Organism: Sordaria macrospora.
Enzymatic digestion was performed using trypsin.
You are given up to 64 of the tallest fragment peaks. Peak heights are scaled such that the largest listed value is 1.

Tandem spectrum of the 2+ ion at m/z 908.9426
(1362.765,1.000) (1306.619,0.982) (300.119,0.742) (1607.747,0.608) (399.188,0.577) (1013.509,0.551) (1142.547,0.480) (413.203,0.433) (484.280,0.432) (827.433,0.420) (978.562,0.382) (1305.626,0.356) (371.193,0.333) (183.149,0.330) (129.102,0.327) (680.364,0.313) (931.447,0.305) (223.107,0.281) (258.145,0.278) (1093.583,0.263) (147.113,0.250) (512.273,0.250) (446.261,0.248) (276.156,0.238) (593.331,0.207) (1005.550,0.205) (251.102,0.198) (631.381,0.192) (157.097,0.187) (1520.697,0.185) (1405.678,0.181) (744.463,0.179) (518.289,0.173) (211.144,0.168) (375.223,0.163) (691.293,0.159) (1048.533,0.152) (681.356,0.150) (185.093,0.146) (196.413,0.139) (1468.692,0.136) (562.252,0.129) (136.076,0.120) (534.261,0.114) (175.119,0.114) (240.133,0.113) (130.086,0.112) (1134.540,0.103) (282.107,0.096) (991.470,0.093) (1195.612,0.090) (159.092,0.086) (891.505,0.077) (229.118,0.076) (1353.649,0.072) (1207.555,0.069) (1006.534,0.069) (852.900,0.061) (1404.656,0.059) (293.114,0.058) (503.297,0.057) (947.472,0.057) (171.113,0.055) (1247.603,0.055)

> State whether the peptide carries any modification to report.
Negative.

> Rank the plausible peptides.
LPSDVYEWFSFAVEK, probability 0.99

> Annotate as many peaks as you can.
129.102 y1-H2O+; 130.086 y1-NH3+; 136.076 immonium Y; 147.113 y1+; 159.092 immonium W; 183.149 a2+; 211.144 b2+; 258.145 y2-H2O+; 276.156 y2+; 282.107 int. PSD-H2O; 300.119 int. PSD; 375.223 y3+; 399.188 int. PSDV; 413.203 b4+; 446.261 y4+; 484.280 a5+; 512.273 b5+; 562.252 int. PSDVY; 593.331 y5+; 680.364 y6+; 691.293 int. PSDVYE; 827.433 y7+; 1013.509 y8+; 1142.547 y9+; 1305.626 y10+

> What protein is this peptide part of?
5-methyltetrahydropteroyltriglutamate--homocysteine S-methyltransferase (SMACR_05345, A0A8S8ZWH3), residues 346 to 360.